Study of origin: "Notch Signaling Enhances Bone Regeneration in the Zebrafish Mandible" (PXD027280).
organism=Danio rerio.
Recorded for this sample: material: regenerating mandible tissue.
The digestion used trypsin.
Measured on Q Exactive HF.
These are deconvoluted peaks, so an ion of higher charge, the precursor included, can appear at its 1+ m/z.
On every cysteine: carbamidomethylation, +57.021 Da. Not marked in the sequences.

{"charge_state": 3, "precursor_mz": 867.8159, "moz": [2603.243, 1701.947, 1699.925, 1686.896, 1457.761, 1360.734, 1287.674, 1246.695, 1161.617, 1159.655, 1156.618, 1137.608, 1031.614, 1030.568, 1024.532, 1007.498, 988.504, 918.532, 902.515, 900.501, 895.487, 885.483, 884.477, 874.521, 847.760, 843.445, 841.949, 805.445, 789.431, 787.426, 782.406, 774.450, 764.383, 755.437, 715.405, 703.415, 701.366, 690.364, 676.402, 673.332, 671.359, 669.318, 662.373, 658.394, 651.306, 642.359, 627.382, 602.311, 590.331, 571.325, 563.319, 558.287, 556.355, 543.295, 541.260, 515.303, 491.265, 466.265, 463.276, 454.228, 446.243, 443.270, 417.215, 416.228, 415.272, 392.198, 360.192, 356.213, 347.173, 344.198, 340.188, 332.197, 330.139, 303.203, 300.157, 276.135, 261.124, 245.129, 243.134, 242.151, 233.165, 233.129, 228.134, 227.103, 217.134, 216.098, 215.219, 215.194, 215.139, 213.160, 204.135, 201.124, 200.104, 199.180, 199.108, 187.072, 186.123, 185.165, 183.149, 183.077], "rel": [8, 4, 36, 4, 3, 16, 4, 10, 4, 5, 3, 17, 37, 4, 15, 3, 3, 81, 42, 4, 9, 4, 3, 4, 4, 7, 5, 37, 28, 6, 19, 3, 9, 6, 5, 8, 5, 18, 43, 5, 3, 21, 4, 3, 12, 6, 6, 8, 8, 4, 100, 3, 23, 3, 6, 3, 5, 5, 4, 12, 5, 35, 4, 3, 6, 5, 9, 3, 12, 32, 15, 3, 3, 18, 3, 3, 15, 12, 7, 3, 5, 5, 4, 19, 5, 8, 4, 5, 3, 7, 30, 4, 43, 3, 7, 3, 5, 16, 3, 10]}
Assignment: AQFPFVVIPEINSQILELPYVGK
P(correct): 0.99
Mods: none | Molecular formula: C125H193N27O33 | Calculated mass: 2600.4254 Da | Bond coverage: 15 of 22 | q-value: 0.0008 | From protein: Serpin B6 (serpinb1l4, F8W475) | Protein positions: 260-282 | Organism: Danio rerio | Measured neutral mass: 2600.426 Da | Residues whose order the peaks leave open: A1-Q2, P4-V6, P9-I11, S13-Q14, G22-K23
Peak identities:
- 183.077: b2-NH3
- 185.165: internal VI-CO
- 186.123: y2-H2O
- 199.108: internal PE-CO
- 200.104: b2
- 204.135: y2
- 213.160: internal VI
- 215.139: internal EI-CO
- 216.098: internal SQ
- 217.134: internal FP-CO
- 227.103: internal PE
- 228.134: internal IN
- 233.129: internal PY-CO
- 242.151: internal QI
- 243.134: internal EI
- 245.129: internal FP
- 261.124: internal PY
- 276.135: internal QF
- 303.203: y3
- 330.139: internal NSQ
- 340.188: internal IPE
- 344.198: internal PFV
- 347.173: b3
- 360.192: internal PYV
- 392.198: internal FPF
- 417.215: internal PYVG
- 454.228: internal PEIN
- 466.265: y4
- 491.265: internal FPFV
- 541.260: internal PEINS
- 563.319: y5
- 669.318: internal PEINSQ
- 673.332: b6-NH3
- 676.402: y6
- 690.364: b6
- 787.426: y7-H2O
- 789.431: b7
- 805.445: y7
- 841.949: y15-NH3++
- 874.521: a8
- 885.483: b8-NH3
- 902.515: b8
- 918.532: y8
- 1031.614: y9
- 1246.695: y11
- 1360.734: y12
- 1699.925: y15